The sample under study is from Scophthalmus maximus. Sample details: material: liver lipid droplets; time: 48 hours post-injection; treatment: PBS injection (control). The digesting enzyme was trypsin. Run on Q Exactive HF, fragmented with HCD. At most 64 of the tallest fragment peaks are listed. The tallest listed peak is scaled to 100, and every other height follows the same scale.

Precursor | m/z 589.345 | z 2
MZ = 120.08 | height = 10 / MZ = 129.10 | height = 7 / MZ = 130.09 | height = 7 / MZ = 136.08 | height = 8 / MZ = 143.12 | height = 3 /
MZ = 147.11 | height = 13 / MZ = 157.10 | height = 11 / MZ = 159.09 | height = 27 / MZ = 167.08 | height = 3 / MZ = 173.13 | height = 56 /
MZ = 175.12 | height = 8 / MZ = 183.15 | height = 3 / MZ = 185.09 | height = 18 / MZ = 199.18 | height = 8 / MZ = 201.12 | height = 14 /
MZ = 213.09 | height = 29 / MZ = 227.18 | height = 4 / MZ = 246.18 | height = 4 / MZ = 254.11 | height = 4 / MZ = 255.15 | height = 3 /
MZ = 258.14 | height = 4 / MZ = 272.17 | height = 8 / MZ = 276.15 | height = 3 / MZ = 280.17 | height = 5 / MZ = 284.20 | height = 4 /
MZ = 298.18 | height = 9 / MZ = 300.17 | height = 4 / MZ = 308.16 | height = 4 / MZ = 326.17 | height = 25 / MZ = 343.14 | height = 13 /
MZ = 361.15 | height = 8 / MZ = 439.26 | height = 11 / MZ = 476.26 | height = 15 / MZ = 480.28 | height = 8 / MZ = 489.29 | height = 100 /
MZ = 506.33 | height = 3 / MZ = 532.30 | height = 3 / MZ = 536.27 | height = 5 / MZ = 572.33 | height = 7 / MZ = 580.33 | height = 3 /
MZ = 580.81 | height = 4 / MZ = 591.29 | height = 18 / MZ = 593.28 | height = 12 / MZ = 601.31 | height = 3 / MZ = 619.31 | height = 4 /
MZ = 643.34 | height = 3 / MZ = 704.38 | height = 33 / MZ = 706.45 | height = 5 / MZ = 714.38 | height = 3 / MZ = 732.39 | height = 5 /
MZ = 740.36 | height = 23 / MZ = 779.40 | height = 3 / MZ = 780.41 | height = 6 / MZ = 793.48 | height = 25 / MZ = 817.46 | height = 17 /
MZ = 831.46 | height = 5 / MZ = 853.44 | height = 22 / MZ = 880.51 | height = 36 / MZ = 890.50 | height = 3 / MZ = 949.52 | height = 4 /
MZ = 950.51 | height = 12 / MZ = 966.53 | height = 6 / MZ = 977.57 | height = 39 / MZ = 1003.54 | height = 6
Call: SLPSSLSFLVK [99%]
Chemical formula: C55H92N12O16
Calculated mass: 1176.6754 Da
Cleavages seen: 7 of 10
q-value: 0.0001
Observed mass: 1176.675 Da
Residues the ladder does not order: S1-L2, L6-S7, F8-L9
Fragment matches: y1+ = 147.11, y2+ = 246.18, y4+ = 506.33, y6+ = 706.45, y7+ = 793.48, y8+ = 880.51, y9+ = 977.57, y9++ = 489.29, b2+ = 201.12, b3+ = 298.18, y1-H2O+ = 129.10, y1-NH3+ = 130.09, y9-H2O++ = 480.28, b3-H2O+ = 280.17, a2+ = 173.13, internal PS-CO = 157.10, internal PS-H2O = 167.08, internal PS = 185.09, internal PSSLSF = 619.31, F immonium = 120.08